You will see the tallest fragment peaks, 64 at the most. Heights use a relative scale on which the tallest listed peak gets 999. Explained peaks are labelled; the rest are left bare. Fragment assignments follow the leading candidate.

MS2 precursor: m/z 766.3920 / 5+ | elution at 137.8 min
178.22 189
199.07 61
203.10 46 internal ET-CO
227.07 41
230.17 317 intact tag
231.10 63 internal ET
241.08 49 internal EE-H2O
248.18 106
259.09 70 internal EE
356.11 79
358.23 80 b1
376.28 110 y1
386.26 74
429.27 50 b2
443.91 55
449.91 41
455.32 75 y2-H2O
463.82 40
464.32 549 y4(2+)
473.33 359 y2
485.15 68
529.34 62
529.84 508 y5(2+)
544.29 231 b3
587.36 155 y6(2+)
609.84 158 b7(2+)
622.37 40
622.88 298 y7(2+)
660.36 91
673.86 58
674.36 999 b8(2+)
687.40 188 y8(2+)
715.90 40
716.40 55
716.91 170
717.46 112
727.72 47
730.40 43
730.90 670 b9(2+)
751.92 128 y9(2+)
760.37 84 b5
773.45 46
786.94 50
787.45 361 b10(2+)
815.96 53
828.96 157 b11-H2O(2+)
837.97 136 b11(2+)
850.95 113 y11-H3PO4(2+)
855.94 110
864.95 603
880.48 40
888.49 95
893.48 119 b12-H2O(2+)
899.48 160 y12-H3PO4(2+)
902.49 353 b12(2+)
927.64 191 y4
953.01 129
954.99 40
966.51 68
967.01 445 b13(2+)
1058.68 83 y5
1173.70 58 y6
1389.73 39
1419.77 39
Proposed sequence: [+229.1629]-QADSETK[+229.1629]EIITEEPS[+79.9663]EEEADMPK[+229.1629]PK[+229.1629] (secure, 99%)
Formula: C150[13C]16H272N33[15N]4O60PS; Explained intensity: 73%; Backbone bonds with an ion: 19 of 24; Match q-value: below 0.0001; Protein match: Nucleolar RNA helicase 2 (Ddx21, Q9JIK5); Residues: 104-128; Protein's organism: Mus musculus; Precursor neutral mass: 3826.924 Da

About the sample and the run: Sample from Mus musculus. Sample conditions: strain: mouse embryonic fibroblasts; material: cells; medium: 25 mM glucose medium; extract: Fe-NTA phosphopeptide enrichment; mixed genotypes: IRE1 knockout and IRE1 knockout with IRE1-HA re-expression. Protease: trypsin. Spectra were acquired by HCD fragmentation; the instrument was Orbitrap Fusion Lumos.